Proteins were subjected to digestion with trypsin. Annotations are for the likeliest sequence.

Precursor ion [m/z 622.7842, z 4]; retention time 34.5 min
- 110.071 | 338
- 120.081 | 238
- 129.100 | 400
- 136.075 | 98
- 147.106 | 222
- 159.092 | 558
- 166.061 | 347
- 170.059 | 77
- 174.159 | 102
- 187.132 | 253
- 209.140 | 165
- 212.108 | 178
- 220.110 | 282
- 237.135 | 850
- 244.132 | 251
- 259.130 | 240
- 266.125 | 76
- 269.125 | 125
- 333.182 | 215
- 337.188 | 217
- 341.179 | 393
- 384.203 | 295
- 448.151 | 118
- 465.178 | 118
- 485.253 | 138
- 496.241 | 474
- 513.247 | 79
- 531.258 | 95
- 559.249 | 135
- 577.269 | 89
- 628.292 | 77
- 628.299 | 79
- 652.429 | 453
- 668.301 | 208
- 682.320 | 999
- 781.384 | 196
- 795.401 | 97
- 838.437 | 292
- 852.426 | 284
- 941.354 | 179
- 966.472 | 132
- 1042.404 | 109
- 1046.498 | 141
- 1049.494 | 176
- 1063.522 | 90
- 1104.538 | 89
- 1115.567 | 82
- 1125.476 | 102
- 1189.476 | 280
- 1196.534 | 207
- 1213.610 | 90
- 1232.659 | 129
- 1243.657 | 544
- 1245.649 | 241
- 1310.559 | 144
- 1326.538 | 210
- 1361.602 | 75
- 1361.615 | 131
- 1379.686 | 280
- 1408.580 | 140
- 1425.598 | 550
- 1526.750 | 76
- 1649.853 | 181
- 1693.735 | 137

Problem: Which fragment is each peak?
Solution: {"333.182": "y3+", "496.241": "y4+", "682.320": "y5+", "795.401": "y6+", "852.426": "y7+", "966.472": "y8+", "1063.522": "y9+", "237.135": "b2+", "384.203": "b3+", "485.253": "b4+", "1049.494": "b9+", "1196.534": "b10+", "1310.559": "b11+", "1425.598": "b12+", "1693.735": "b15+", "1046.498": "y9-NH3+", "1361.602": "b12-CH4SO+", "1408.580": "b12-NH3+", "209.140": "a2+", "269.125": "PNG internal", "465.178": "WYD internal", "110.071": "immonium H", "120.081": "immonium F", "136.075": "immonium Y", "159.092": "immonium W"}

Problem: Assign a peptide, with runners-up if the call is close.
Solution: VHFTPSHGWM(ox)NDPNGLWYDAK
Confidence: 0.90
Close rivals: VHFTP(ox)SHGWMNDPNGLWYDAK (0.05)
The fragments leave the site open.

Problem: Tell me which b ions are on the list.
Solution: b2, b3, b4, b9, b10, b11, b12 and b15.